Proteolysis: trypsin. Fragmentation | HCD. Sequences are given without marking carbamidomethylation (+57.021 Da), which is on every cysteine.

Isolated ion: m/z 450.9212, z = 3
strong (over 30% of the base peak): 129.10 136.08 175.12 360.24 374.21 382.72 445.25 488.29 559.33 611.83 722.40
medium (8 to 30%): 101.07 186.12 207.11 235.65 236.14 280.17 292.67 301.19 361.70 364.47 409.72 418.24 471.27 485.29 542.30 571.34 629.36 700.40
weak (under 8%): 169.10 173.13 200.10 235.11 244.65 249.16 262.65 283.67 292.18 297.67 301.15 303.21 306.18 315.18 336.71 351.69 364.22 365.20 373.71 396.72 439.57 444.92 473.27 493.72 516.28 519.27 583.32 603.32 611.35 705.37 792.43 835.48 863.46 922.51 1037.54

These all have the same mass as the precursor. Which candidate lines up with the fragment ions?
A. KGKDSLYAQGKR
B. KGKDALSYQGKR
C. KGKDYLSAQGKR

Answer: A
Looking at matched b and y ions, we get 22 for A, 13 for B and 16 for C.

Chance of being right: 0.99
Marked peaks: 101.07 [Q immonium], 136.08 [Y immonium], 169.10 [b2-NH3], 175.12 [y1], 186.12 [b2], 200.10 [internal AQ], 207.11 [internal YA-CO], 235.11 [internal YA], 236.14 [y4-NH3 2+], 244.65 [y4 2+], 280.17 [y5 2+], 301.15 [internal GKD], 303.21 [y2], 306.18 [b6-H2O 2+], 315.18 [b6 2+], 360.24 [y3], 361.70 [y6 2+], 396.72 [b7 2+], 444.92 [precursor-H2O 3+], 445.25 [precursor-NH3 3+], 471.27 [y4-NH3], 488.29 [y4], 516.28 [b5], 519.27 [y9 2+], 542.30 [y5-NH3], 559.33 [y5], 583.32 [y10 2+], 603.32 [y11-NH3 2+], 611.35 [b6-H2O], 611.83 [y11 2+], 629.36 [b6], 705.37 [y6-NH3], 722.40 [y6], 792.43 [b7], 835.48 [y7], 863.46 [b8], 922.51 [y8], 1037.54 [y9]